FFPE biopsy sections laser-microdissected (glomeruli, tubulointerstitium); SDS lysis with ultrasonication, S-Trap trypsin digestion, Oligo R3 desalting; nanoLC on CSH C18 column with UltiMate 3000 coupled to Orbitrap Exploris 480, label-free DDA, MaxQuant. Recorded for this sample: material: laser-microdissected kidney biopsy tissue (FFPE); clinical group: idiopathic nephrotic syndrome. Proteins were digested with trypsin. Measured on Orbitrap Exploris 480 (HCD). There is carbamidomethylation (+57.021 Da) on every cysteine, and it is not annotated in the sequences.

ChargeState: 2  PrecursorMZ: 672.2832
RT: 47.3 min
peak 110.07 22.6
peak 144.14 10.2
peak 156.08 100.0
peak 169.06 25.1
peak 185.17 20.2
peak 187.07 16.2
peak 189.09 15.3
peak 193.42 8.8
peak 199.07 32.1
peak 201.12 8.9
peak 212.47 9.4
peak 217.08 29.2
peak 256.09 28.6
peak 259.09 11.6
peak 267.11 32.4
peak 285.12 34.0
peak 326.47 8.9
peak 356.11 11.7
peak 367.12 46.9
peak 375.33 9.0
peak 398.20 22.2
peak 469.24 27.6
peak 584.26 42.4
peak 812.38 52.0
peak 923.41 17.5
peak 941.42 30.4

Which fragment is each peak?
y1 +H (156.08) | y2 +E (285.12) | y3 +L (398.20) | y4 +A (469.24) | y5 +D (584.26) | y7 +DL (812.38) | y8 +E (941.42) | b2 +EG (187.07) | y2-H2O (267.11) | y8-H2O (923.41) | b2-H2O (169.06) | b3-H2O (256.09) | internal SE-CO (189.09) | internal SE-H2O (199.07) | internal SE (217.08) | internal EE (259.09) | immonium H (110.07)

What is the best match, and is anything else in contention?
EGSEEDLDALEH [high]

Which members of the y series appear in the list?
y1, y2, y3, y4, y5, y7 and y8.

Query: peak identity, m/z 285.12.
The ion at m/z 285.12 is y2, corresponding to the last 2 residues (EH), charge 1+.